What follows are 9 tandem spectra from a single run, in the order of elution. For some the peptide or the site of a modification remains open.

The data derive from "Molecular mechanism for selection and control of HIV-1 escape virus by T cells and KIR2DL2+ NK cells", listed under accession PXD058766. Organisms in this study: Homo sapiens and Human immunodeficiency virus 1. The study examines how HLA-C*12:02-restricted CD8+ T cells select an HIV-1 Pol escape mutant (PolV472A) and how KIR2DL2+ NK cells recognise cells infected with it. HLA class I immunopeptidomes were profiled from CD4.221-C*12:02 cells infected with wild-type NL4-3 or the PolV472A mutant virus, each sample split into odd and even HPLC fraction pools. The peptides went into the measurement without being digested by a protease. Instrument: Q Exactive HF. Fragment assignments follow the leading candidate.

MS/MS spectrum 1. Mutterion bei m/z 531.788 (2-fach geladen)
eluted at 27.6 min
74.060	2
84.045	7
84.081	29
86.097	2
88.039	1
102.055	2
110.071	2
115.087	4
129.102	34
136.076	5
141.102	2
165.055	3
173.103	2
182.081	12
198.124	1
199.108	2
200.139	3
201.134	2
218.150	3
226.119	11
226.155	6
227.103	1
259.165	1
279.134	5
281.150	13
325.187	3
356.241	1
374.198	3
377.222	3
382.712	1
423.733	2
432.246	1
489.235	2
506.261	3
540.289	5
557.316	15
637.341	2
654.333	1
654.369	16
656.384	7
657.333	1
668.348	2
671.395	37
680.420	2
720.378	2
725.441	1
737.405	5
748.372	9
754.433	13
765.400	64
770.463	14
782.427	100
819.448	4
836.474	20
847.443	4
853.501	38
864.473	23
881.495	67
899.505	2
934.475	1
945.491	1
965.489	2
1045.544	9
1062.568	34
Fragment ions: 182.081 is y(1); 281.150 is y(2); 506.261 is y(4); 934.475 is y(8); 200.139 is b(2); 356.241 is b(3); 557.316 is b(5); 654.369 is b(6); 782.427 is b(7); 881.495 is b(8); 489.235 is y(4)-NH3; 540.289 is b(5)-NH3; 637.341 is b(6)-NH3; 765.400 is b(7)-NH3; 382.712 is b(7)-H2O++; 864.473 is b(8)-NH3; 432.246 is b(8)-H2O++; 754.433 is a(7); 853.501 is a(8); 1062.568 is parent; 198.124 is int. PQ-CO; 226.119 is int. PQ; 325.187 is int. PQV; 84.045 is Q-NH3 immonium; 84.081 is K-NH3 immonium; 136.076 is Y immonium
Leading candidate: KARSNPQVY
Chance of being right: 99%
Next best: -

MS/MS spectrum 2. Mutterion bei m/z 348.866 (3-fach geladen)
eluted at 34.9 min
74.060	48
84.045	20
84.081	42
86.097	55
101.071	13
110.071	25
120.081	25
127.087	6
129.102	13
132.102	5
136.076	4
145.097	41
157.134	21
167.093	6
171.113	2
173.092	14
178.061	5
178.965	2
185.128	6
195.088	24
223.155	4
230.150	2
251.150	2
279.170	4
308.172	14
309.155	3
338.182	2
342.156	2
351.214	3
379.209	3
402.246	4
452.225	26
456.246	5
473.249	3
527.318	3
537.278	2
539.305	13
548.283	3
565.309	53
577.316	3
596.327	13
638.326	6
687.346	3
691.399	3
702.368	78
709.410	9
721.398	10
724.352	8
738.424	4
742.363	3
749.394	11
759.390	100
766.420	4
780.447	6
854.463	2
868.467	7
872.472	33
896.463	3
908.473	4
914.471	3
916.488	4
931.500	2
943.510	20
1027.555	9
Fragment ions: nothing assigned
Leading candidate: unidentified
Part of the spectrum fits: TAIGHINRY (3+, m/z 348.86): 173.092 is b(2); 338.182 is y(2); 452.225 is y(3); 565.309 is y(4); 702.368 is y(5); 759.390 is y(6); 872.472 is y(7); 943.510 is y(8)

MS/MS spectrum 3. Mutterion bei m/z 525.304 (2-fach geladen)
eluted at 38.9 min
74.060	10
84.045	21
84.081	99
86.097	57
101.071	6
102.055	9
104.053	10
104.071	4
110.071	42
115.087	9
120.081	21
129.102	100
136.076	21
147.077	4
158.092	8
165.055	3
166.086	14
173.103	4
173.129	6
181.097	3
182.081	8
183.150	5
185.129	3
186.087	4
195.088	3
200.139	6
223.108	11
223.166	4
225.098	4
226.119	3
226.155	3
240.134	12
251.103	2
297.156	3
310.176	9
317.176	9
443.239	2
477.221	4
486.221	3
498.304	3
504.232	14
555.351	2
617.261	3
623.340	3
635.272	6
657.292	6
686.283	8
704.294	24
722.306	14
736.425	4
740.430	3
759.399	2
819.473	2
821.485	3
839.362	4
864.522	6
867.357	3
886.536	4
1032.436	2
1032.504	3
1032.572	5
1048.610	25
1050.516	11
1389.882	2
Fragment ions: 182.081 is y(1); 310.176 is y(2); 623.340 is y(5); 736.425 is y(6); 864.522 is y(7); 186.087 is b(2); 498.304 is b(5); 740.430 is b(7); 297.156 is b(3)-NH3; 158.092 is a(2); 84.045 is E-H2O immonium; 84.081 is K-NH3 immonium; 86.097 is L/I immonium; 102.055 is E immonium; 136.076 is Y immonium
Leading candidate: NAKLALEKY
Chance of being right: 99%
Next best: -

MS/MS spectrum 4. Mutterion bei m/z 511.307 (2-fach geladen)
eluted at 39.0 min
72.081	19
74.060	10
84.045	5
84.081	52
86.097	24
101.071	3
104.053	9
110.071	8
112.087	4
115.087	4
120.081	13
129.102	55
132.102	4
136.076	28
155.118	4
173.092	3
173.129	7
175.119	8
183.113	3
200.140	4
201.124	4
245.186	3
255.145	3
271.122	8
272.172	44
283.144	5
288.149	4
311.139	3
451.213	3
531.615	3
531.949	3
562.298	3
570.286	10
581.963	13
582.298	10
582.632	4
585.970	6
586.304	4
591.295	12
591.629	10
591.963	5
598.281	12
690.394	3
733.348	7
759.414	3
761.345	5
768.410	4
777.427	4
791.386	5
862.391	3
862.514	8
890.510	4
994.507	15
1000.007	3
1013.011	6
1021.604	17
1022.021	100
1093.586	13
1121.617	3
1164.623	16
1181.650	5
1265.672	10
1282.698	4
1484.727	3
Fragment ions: 132.102 is y(1); 245.186 is y(2); 200.140 is b(2); 562.298 is b(5); 690.394 is b(6); 777.427 is b(7); 890.510 is b(8); 183.113 is b(2)-NH3; 759.414 is b(7)-H2O; 862.514 is a(8); 1021.604 is parent; 84.045 is Q-NH3 immonium; 84.081 is K-NH3 immonium; 86.097 is L/I immonium; 101.071 is Q immonium; 120.081 is F immonium
Leading candidate: KAFSQKSIL
Chance of being right: 55%
Next best: KAFKQSSIL [20%]; KAFSQKSLL [15%]

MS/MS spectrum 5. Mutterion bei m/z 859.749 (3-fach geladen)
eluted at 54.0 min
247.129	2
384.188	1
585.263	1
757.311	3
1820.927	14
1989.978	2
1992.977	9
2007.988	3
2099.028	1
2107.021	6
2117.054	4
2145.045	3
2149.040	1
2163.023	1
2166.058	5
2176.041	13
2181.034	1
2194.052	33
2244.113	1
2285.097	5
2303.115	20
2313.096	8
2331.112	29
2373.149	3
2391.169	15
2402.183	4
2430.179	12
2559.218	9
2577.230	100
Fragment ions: 247.129 is y(2); 384.188 is y(3); 585.263 is y(5); 757.311 is y(7); 2181.034 is y(19); 2391.169 is y(21); 1820.927 is b(16); 1992.977 is b(18); 2107.021 is b(19); 2194.052 is b(20); 2331.112 is b(21); 2430.179 is b(22); 2163.023 is y(19)-H2O; 2373.149 is y(21)-H2O; 2176.041 is b(20)-H2O; 2313.096 is b(21)-H2O; 2166.058 is a(20); 2303.115 is a(21); 2402.183 is a(22); 2577.230 is parent
Leading candidate: GEPLSYTRFSLARQVDGDNSHVE
Chance of being right: 90%
Next best: -

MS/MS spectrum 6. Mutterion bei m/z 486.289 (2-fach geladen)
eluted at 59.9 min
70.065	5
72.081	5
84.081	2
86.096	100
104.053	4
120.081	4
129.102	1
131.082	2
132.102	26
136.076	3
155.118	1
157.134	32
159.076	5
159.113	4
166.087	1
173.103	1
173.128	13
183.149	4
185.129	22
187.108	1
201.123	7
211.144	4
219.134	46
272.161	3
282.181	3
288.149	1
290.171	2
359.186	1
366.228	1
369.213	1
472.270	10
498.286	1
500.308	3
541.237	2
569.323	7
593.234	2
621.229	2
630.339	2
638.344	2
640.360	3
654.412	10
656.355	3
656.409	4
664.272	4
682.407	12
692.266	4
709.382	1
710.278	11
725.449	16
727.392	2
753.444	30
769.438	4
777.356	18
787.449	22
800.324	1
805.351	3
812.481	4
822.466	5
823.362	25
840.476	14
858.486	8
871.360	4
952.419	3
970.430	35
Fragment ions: 132.102 is y(1); 219.134 is y(2); 290.171 is y(3); 500.308 is y(5); 656.409 is y(6); 787.449 is y(7); 858.486 is y(8); 185.129 is b(2); 472.270 is b(4); 569.323 is b(5); 682.407 is b(6); 753.444 is b(7); 840.476 is b(8); 201.123 is y(2)-H2O; 272.161 is y(3)-H2O; 769.438 is y(7)-H2O; 822.466 is b(8)-H2O; 157.134 is a(2); 654.412 is a(6); 725.449 is a(7); 812.481 is a(8); 131.082 is int. AS-CO; 159.076 is int. AS; 183.149 is int. PL-CO; 211.144 is int. PL; 282.181 is int. PLA; 288.149 is int. MR; 359.186 is int. AMR; 369.213 is int. PLAS; 498.286 is int. MRPL; 70.065 is P immonium; 86.096 is L/I immonium; 104.053 is M immonium
Leading candidate: LAMRPLASL
Chance of being right: 99%
Next best: -

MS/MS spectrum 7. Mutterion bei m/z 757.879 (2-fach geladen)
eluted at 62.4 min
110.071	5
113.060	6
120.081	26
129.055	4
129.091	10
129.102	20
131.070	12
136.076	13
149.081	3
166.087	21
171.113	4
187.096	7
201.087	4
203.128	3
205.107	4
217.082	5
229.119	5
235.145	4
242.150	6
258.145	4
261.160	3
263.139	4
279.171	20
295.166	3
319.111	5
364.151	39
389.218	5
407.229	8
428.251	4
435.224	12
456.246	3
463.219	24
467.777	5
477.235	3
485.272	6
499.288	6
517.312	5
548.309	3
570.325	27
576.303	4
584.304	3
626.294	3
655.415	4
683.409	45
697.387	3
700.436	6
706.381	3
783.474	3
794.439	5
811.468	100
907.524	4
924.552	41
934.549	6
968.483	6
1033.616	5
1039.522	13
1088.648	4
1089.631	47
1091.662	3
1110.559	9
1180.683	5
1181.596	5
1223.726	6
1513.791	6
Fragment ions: 485.272 is b(4); 968.483 is b(8); 1039.522 is b(9); 1110.559 is b(10); 1181.596 is b(11); 229.119 is y(2)-H2O
Leading candidate: KNLEPEWAAAASEV
Chance of being right: 90%
Next best: -

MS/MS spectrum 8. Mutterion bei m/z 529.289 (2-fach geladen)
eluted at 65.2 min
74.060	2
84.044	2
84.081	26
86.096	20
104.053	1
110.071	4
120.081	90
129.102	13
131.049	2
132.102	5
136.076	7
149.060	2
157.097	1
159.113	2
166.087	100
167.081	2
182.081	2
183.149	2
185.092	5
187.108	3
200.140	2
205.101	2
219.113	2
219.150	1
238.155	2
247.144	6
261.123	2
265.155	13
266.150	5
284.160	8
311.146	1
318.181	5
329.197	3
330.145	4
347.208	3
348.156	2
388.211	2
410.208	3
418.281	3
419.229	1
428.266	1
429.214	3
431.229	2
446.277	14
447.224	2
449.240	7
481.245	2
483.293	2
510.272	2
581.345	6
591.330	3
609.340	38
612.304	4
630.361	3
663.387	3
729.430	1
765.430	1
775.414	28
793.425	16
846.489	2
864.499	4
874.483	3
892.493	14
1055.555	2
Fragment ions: 166.087 is y(1); 265.155 is y(2); 449.240 is y(4); 612.304 is y(5); 200.140 is b(2); 347.208 is b(3); 446.277 is b(4); 609.340 is b(5); 793.425 is b(7); 892.493 is b(8); 247.144 is y(2)-H2O; 431.229 is y(4)-H2O; 329.197 is b(3)-H2O; 428.266 is b(4)-H2O; 591.330 is b(5)-H2O; 775.414 is b(7)-H2O; 388.211 is b(7)-H2O++; 874.483 is b(8)-H2O; 418.281 is a(4); 581.345 is a(5); 765.430 is a(7); 864.499 is a(8); 157.097 is int. PS-CO; 159.113 is int. SV-CO; 167.081 is int. PS-H2O; 185.092 is int. PS; 187.108 is int. SV; 219.113 is int. AF; 261.123 is int. YP; 266.150 is int. PSV-H2O; 284.160 is int. PSV; 318.181 is int. AFV; 330.145 is int. YPS-H2O; 348.156 is int. YPS; 410.208 is int. FVY; 447.224 is int. VYPS; 481.245 is int. AFVY; 84.081 is K-NH3 immonium; 120.081 is F immonium; 136.076 is Y immonium
Leading candidate: KAFVYPSVF
Chance of being right: 99%
Next best: -

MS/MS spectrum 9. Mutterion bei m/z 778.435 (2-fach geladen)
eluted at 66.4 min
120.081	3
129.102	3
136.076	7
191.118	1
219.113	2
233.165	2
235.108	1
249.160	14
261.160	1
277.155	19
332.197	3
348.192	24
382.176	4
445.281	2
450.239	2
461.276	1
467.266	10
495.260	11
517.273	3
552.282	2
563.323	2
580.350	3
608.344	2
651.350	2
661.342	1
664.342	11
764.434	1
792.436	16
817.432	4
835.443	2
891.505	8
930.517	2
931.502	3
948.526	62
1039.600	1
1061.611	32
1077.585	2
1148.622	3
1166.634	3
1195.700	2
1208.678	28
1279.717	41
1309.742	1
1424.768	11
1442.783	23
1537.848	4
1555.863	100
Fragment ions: 517.273 is y(4); 664.342 is y(5); 792.436 is y(6); 891.505 is y(7); 948.526 is y(8); 1061.611 is y(9); 1208.678 is y(10); 1279.717 is y(11); 1442.783 is y(12); 277.155 is b(2); 348.192 is b(3); 495.260 is b(4); 608.344 is b(5); 764.434 is b(7); 1039.600 is b(9); 1195.700 is b(10); 1309.742 is b(11); 1424.768 is b(12); 930.517 is y(8)-H2O; 931.502 is y(8)-NH3; 249.160 is a(2); 467.266 is a(4); 580.350 is a(5); 1555.863 is parent; 191.118 is int. AF-CO; 219.113 is int. AF; 233.165 is int. FI-CO; 235.108 is int. YA; 261.160 is int. FI; 332.197 is int. AFI; 382.176 is int. YAF; 120.081 is F immonium; 136.076 is Y immonium
Leading candidate: LYAFIGVKFRNDL
Chance of being right: 99%
Next best: -